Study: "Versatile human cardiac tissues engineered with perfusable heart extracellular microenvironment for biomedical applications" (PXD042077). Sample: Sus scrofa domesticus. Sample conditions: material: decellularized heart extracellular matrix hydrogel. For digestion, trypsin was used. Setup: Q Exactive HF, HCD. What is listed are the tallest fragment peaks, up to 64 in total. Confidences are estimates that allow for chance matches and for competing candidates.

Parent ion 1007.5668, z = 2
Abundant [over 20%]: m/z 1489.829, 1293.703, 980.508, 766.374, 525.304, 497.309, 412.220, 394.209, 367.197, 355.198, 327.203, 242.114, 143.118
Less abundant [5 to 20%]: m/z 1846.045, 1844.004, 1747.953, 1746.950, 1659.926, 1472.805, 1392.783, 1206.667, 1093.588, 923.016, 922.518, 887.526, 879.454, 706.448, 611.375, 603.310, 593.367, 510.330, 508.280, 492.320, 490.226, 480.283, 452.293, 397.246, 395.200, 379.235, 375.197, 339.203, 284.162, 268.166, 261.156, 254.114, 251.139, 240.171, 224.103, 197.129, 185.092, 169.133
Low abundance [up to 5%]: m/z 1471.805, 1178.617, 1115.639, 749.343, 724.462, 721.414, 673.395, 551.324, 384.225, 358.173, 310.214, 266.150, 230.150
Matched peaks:
261.156	y2 +NK
375.197	y3 +N
490.226	y4 +D
603.310	y5 +L
766.374	y6 +Y
879.454	y7 +L
980.508	y8 +T
1093.588	y9 +L
1206.667	y10 +L
1293.703	y11 +S
1392.783	y12 +V
1489.829	y13 +P
1659.926	y15 +GL
1746.950	y16 +S
1844.004	y17 +P
922.518	y17 2+
268.166	b2 +[+57.0215]-LP
355.198	b3 +S
412.220	b4 +G
525.304	b5 +L
721.414	b7 +PV
358.173	y3-NH3
749.343	y6-NH3
1471.805	y13-H2O
1472.805	y13-NH3
394.209	b4-H2O
143.118	a1
240.171	a2
327.203	a3
384.225	a4
497.309	a5
169.133	int(PV-CO)
185.092	int(PS)
197.129	int(PV)
224.103	int(PSG-H2O)
242.114	int(PSG)
266.150	int(PVS-H2O)
284.162	int(PVS)
310.214	int(LPV)
397.246	int(LPVS)
510.330	int(PVSLL)
611.375	int(PVSLLT)
923.016	y17 2+ isotope
1747.953	y16 isotope
Candidate peptides:
  [+57.0215]-LPSGLPVSLLTLYLDNNK (prob. 90%)
Mods: carbamidomethylation on the N-terminus
Formula: C92H152N22O28
Calculated mass: 2013.1146 Da
Mass error: +2.2 ppm
Share of listed intensity explained: 83%
Bond coverage: 16 of 17